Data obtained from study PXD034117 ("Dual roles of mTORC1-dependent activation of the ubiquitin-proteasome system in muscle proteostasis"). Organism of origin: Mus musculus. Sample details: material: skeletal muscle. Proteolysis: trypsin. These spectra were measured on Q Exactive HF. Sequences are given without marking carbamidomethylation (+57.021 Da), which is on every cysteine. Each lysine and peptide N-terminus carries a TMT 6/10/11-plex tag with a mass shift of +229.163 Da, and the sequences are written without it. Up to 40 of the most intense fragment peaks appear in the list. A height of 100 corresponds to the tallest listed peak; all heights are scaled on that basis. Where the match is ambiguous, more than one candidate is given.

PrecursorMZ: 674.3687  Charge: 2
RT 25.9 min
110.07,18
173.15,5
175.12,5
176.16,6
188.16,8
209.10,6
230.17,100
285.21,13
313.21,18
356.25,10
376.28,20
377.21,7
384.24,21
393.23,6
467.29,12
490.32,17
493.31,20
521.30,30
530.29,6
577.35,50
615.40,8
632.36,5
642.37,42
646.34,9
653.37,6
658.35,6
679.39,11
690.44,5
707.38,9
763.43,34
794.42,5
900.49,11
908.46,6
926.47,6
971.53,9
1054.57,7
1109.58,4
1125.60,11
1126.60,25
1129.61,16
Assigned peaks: 376.28 [y1 +K], 490.32 [y2 +N], 577.35 [y3 +S], 763.43 [y4 +W], 900.49 [y5 +H], 971.53 [y6 +A], 377.21 [b1 +M(+15.99)], 384.24 [b2-CH4SO], 521.30 [b3-CH4SO], 707.38 [b4-CH4SO], 794.42 [b5-CH4SO], 908.46 [b6-CH4SO], 642.37 [precursor-CH4SO++], 110.07 [imm. H], 230.17 [whole tag]
Matches: {"M(+15.99)AHWSNK": "99%"}
Mods: oxidation on M1 | Elemental formula: C54[13C]8H96N14[15N]2O15S | Error: +4.3 ppm | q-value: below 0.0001 | Source protein: Glutathione S-transferase Mu 1 (Gstm1, P10649) | Organism: Mus musculus | Neutral mass: 1346.723 Da | Order taken from the database: none